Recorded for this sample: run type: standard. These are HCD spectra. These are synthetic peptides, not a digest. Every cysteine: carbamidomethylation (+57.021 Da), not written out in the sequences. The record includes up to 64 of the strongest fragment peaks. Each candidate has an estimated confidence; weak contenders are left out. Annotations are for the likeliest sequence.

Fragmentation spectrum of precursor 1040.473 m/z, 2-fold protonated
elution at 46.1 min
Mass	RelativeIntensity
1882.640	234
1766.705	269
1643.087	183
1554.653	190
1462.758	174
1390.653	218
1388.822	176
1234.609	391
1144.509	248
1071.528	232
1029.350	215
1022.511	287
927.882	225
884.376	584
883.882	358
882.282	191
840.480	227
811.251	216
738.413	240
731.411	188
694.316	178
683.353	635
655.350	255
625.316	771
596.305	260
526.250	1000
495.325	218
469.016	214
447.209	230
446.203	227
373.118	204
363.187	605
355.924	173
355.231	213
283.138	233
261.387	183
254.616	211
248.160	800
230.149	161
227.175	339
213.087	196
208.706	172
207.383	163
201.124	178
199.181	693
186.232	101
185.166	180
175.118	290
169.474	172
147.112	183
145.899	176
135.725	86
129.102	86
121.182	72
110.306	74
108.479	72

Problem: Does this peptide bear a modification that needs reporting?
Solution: Nope.

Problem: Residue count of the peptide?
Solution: A total of 17 residues.

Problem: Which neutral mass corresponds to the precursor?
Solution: 2078.931 Da. Working: subtract the proton mass 1.00728 from the m/z, then multiply by 2.

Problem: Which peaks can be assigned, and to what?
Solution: y1 +K 147.112, y2 +T 248.160, y3 +D 363.187, y4 +Y 526.250, y5 +V 625.316, y6 +I 738.413, y9 +DAF 1071.528, y10 +Y 1234.609, y12 +CC 1554.653, y14 +PD 1766.705, y14++ 883.882, b2 +LI 227.175, y1-H2O 129.102, y2-H2O 230.149, a2 199.181, int(IS) 201.124, int(PD) 213.087, int(PDC) 373.118, y14++ M+1 884.376

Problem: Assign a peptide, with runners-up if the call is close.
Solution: LISPDCCYDAFIVYDTK
Conf.: high
Not ruled out: none

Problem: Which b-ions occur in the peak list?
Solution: b2.

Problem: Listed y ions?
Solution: y1, y2, y3, y4, y5, y6, y9, y10, y12 and y14.

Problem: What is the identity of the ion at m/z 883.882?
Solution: Ion y14++ is the peak at m/z 883.882: the last 14 residues (PDCCYDAFIVYDTK), charge 2+.